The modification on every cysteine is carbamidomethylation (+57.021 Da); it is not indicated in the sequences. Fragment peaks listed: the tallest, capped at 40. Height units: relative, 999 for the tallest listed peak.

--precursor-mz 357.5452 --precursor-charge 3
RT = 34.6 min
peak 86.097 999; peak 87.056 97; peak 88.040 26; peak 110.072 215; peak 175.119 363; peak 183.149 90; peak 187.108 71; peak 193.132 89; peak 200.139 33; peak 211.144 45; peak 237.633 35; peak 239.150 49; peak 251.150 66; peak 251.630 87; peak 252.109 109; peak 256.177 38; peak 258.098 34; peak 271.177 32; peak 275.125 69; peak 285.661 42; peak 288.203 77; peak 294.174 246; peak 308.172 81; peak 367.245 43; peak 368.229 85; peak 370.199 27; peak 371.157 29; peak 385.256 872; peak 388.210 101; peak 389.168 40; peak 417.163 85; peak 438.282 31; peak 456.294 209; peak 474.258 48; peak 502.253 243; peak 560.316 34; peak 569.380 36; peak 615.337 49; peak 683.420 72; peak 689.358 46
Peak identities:
immonium L/I: 86.097
immonium N: 87.056
immonium H: 110.072
y1: 175.119
int. PI-28: 183.149
y3^2: 193.132
int. PI: 211.144
b2: 251.150
b4^2: 251.630
int. HN: 252.109
y2-17: 271.177
int. HH: 275.125
y2: 288.203
b5^2: 308.172
y3-18: 367.245
y3-17: 368.229
b3-18: 370.199
y3: 385.256
b3: 388.210
int. HHN: 389.168
y4-18: 438.282
y4: 456.294
a4: 474.258
b4: 502.253
y5: 569.380
b5: 615.337
y6: 683.420
Best hit: IHHNLAPIR (99%)
Modified residues: none | Explained intensity: 85% | Bond coverage: 7 of 8 | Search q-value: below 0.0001 | Residues whose order the peaks leave open: I1-H2

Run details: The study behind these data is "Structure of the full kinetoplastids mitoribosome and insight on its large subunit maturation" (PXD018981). Organisms in this study: Leishmania tarentolae and Trypanosoma cruzi cruzi. The digestion used trypsin. MS2 spectra: HCD, acquired on Q Exactive.